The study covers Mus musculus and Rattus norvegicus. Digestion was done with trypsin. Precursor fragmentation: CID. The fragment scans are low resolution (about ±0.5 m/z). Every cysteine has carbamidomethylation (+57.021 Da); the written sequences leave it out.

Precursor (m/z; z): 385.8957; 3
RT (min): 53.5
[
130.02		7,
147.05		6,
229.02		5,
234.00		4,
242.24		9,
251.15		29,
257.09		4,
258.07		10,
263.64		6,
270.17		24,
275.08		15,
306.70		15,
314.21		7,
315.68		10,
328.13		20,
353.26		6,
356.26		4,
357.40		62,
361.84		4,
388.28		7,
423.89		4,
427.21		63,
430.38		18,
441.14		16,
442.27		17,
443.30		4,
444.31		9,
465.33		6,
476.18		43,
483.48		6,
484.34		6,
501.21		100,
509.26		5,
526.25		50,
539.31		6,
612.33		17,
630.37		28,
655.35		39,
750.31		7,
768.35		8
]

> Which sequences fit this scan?
NQALVELLQK (confidence 99%)

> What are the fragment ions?
y1	147.05
y2	275.08
y3	388.28
y4	501.21
y4^2	251.15
y5	630.37
y5^2	315.68
b3	314.21
b4	427.21
b5	526.25
b5^2	263.64
b6	655.35
b6^2	328.13
b7	768.35
b8^2	441.14
y1-NH3	130.02
y2-H2O	257.09
y2-NH3	258.07
y5-H2O	612.33
y5-H2O^2	306.70
y6-H2O^2	356.26
b5-NH3	509.26
b7-H2O	750.31

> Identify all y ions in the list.
y1, y2, y3, y4 and y5.

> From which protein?
Rho guanine nucleotide exchange factor 2 (Arhgef2, Q60875, Mus musculus), residues 602 to 611.

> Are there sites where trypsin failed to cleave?
Missed sites: 0.